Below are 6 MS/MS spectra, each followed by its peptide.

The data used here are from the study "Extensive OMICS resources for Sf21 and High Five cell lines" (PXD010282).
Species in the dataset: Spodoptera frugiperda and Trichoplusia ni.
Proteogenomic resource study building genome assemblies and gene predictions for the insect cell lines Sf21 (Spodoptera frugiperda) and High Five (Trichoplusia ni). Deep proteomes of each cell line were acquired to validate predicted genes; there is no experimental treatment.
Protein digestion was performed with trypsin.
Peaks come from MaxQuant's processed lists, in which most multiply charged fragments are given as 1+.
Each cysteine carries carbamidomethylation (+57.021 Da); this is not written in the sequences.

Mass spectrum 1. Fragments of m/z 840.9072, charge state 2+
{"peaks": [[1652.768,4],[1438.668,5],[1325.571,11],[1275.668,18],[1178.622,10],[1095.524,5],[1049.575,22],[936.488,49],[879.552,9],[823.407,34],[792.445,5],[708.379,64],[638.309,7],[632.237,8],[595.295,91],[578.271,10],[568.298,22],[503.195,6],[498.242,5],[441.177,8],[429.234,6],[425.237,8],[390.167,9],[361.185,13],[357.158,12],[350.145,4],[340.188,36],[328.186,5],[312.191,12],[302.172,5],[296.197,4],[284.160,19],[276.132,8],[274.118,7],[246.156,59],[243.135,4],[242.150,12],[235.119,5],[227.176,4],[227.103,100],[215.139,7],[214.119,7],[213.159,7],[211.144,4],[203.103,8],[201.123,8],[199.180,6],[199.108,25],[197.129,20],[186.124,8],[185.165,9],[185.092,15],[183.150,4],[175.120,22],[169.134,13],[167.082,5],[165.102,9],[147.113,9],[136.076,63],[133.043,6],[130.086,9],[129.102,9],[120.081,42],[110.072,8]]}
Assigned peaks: 175.120 (y1), 246.156 (y2), 361.185 (y3), 498.242 (y4), 595.295 (y5), 708.379 (y6), 823.407 (y7), 936.488 (y8), 1049.575 (y9), 1178.622 (y10), 1275.668 (y11), 503.195 (b4), 632.237 (b5), 578.271 (y5-NH3), 183.150 (int(IP-CO)), 199.108 (int(PE-CO)), 199.180 (int(IL-CO)), 211.144 (int(IP)), 215.139 (int(EI-CO)), 227.103 (int(PE)), 227.176 (int(IL)), 235.119 (int(PH)), 243.135 (int(EI)), 340.188 (int(PEI)), 350.145 (int(PHD)), 390.167 (int(YPE)), 568.298 (int(PEILD)), 110.072 (immonium H), 136.076 (immonium Y)
Likeliest peptide: (-17.03)-QMYPEILDIPHDAR - firm
Calculated monoisotopic mass: 1679.7977 Da | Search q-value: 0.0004 | Residues whose order the peaks leave open: Q1-Y3

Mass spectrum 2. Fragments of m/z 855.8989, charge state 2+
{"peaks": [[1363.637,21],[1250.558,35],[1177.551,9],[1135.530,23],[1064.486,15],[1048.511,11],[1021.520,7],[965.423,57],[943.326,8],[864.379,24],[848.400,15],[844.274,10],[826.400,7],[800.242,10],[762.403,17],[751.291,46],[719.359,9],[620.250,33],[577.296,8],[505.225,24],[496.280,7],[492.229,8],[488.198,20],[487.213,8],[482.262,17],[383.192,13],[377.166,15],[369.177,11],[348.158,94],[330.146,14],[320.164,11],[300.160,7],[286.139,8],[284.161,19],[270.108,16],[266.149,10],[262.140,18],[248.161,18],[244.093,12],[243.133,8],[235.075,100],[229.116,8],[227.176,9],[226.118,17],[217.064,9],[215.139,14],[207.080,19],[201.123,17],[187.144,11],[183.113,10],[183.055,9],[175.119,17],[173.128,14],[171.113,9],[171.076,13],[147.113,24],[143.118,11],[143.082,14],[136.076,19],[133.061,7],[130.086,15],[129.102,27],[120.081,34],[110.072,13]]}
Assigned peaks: 147.113 (y1), 262.140 (y2), 377.166 (y3), 505.225 (y4), 620.250 (y5), 751.291 (y6), 864.379 (y7), 965.423 (y8), 1064.486 (y9), 1135.530 (y10), 1250.558 (y11), 1363.637 (y12), 235.075 (b2), 348.158 (b3), 129.102 (y1-H2O), 130.086 (y1-NH3), 487.213 (y4-H2O), 488.198 (y4-NH3), 171.076 (b2-CH4SO), 217.064 (b2-H2O), 284.161 (b3-CH4SO), 330.146 (b3-H2O), 207.080 (a2), 320.164 (a3), 143.118 (int(AV-CO)), 171.113 (int(AV)), 173.128 (int(SL-CO)), 183.113 (int(SL-H2O)), 187.144 (int(TI-CO)), 201.123 (int(SL)), 215.139 (int(TI)), 227.176 (int(LL)), 229.116 (int(LD)), 244.093 (int(DQ)), 286.139 (int(DAV))
Likeliest peptide: M(+15.99)SLLDAVTIMDQDDK - firm
Calculated monoisotopic mass: 1709.7852 Da | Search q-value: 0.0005 | Residues whose order the peaks leave open: M1-S2

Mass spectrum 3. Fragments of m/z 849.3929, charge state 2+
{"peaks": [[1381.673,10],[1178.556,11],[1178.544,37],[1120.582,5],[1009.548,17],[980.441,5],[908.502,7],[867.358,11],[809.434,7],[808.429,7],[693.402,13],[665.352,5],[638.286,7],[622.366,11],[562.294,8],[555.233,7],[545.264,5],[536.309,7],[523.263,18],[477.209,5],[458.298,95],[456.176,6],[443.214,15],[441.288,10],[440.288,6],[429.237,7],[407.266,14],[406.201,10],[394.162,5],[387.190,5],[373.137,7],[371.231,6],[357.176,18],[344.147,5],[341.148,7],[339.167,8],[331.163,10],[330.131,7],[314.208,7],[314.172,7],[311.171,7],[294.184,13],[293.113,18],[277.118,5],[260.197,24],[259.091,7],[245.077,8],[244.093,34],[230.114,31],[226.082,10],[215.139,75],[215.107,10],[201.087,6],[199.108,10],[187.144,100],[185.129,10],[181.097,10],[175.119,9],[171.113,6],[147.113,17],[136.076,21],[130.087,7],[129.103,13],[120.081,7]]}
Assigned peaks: 175.119 (y1), 523.263 (y5), 638.286 (y6), 867.358 (y9), 980.441 (y10), 1178.544 (y12), 244.093 (b2), 357.176 (b3), 226.082 (b2-H2O), 339.167 (b3-H2O), 136.076 (immonium Y)
Likeliest peptide: ENLYPTLGGDDGAYGR - firm
Calculated monoisotopic mass: 1696.7693 Da | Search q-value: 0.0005 | Protein match: Vacuolar protein sorting-associated protein 45 (LOC118274551, A0A2H1V8P9) | Residues whose order the peaks leave open: E1-N2, P5-T6, G8-D10, G12-G15

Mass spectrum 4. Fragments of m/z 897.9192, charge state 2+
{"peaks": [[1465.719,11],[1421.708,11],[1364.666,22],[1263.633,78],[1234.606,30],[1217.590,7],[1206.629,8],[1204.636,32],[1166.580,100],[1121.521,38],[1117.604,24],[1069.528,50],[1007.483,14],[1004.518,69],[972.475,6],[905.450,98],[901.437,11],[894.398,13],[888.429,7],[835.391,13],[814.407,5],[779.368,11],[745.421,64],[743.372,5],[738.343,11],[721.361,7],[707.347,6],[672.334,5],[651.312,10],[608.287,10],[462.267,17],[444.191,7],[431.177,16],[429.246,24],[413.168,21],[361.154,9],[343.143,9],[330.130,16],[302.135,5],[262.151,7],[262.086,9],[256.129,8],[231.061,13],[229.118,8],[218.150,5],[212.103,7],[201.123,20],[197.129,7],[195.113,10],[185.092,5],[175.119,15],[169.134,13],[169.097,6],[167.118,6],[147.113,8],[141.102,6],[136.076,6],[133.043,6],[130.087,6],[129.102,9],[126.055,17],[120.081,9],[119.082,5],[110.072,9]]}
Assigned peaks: 175.119 (y1), 262.151 (y2), 462.267 (y4), 745.421 (y7), 905.450 (y8), 1004.518 (y9), 1117.604 (y10), 1204.636 (y11), 1364.666 (y12), 1465.719 (y13), 231.061 (b2), 330.130 (b3), 431.177 (b4), 888.429 (y8-NH3), 413.168 (b4-H2O), 302.135 (a3), 343.143 (int(VTC-H2O)), 361.154 (int(VTC)), 444.191 (int(VCPS)), 133.043 (immonium C(cam))
Likeliest peptide: DDVTCSLVCPSVSLSR - firm
Calculated monoisotopic mass: 1793.8288 Da | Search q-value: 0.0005 | Protein match: Uncharacterized protein LOC118277385 (LOC118277385, A0A9R0DS24) | Residues whose order the peaks leave open: P10-V12, S13-L14

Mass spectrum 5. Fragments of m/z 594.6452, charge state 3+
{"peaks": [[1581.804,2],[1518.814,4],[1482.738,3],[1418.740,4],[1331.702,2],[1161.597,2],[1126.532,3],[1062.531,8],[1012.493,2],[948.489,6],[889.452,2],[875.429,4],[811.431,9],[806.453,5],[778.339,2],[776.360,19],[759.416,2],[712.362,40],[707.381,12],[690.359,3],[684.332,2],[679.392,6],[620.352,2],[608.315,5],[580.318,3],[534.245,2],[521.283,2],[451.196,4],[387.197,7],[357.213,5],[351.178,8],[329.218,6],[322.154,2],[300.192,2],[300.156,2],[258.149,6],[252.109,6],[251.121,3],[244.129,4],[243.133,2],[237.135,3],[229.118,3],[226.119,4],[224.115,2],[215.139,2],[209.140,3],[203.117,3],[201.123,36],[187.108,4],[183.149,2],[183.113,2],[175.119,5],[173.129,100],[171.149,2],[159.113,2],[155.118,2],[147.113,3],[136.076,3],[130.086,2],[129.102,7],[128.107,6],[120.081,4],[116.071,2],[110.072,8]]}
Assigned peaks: 175.119 (y1), 322.154 (y2), 451.196 (y3), 776.360 (y6), 875.429 (y7), 1012.493 (y8), 1126.532 (y9), 1482.738 (y13), 1581.804 (y14), 201.123 (b2), 300.192 (b3), 387.197 (y3-CH4SO), 712.362 (y6-CH4SO), 811.431 (y7-CH4SO), 948.489 (y8-CH4SO), 1062.531 (y9-CH4SO), 1161.597 (y10-CH4SO), 1331.702 (y12-CH4SO), 1418.740 (y13-CH4SO), 183.113 (b2-H2O), 173.129 (a2), 159.113 (int(VS-CO)), 187.108 (int(VS)), 209.140 (int(HV-CO)), 224.115 (int(NH-CO)), 226.119 (int(VSG-H2O)), 229.118 (int(ID)), 237.135 (int(HV)), 244.129 (int(VSG)), 252.109 (int(NH)), 351.178 (int(VNH)), 357.213 (int(VSGL)), 110.072 (immonium H)
Likeliest peptide: TVVSGLVNHVPIDEM(+15.99)R - firm
Calculated monoisotopic mass: 1780.9142 Da | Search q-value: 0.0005 | Residues whose order the peaks leave open: T1-V2, S4-V7, P11-D13

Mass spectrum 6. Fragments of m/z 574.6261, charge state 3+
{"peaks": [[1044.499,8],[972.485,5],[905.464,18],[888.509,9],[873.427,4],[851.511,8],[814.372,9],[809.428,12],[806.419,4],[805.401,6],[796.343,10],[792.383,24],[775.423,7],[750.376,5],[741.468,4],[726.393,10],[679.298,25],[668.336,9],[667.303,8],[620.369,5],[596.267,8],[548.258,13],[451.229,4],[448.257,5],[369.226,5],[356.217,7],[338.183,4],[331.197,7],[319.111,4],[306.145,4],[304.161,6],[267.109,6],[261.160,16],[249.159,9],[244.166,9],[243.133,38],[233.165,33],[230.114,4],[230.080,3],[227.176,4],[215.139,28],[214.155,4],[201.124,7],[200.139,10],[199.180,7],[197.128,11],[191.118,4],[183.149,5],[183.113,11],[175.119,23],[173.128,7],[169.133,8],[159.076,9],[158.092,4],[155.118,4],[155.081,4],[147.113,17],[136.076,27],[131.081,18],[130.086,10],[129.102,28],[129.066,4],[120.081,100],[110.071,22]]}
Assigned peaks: 147.113 (y1), 448.257 (y4), 668.336 (y6), 805.401 (y7), 159.076 (b2), 306.145 (b3), 129.102 (y1-H2O), 130.086 (y1-NH3), 1044.499 (y9-NH3), 131.081 (a2), 356.217 (int(IEL)), 110.071 (immonium H), 120.081 (immonium F), 136.076 (immonium Y)
Likeliest peptide: SAFIELQQHGYGPFK - good
Calculated monoisotopic mass: 1720.8573 Da | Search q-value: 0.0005 | Residues whose order the peaks leave open: S1-A2, I4-Q8, G10-Y11, G12-F14